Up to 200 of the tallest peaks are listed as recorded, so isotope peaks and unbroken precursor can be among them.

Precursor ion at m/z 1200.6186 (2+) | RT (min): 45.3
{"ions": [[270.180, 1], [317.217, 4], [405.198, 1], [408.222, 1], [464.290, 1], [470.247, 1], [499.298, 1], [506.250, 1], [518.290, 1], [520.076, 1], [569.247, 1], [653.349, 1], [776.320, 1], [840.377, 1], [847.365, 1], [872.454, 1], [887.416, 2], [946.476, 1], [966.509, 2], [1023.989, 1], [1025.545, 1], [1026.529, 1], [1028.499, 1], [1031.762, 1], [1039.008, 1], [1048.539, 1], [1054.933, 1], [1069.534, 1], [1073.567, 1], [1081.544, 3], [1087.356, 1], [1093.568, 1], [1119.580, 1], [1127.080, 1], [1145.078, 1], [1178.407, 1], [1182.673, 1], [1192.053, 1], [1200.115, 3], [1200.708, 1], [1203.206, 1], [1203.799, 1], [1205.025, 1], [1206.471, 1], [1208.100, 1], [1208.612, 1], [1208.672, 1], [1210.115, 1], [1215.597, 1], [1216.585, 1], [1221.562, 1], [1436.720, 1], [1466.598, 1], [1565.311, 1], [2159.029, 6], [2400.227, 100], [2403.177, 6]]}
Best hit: LKPEEFQGGTFSISNLGMFGIK (0.60)
Peak identities: 317.22 [y3]; 464.29 [y4]; 872.45 [b7]; 966.51 [y9]; 1069.53 [b10-H2O]; 1216.59 [b11-H2O]; 2159.03 [y20]; 2400.23 [prec]

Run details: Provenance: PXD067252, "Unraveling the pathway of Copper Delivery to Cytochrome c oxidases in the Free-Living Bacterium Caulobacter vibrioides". The sample was prepared from Caulobacter vibrioides NA1000. Experimental condition: strain: NA1000; material: whole cells. Proteins were cut into peptides with trypsin. Which instrument? timsTOF Pro.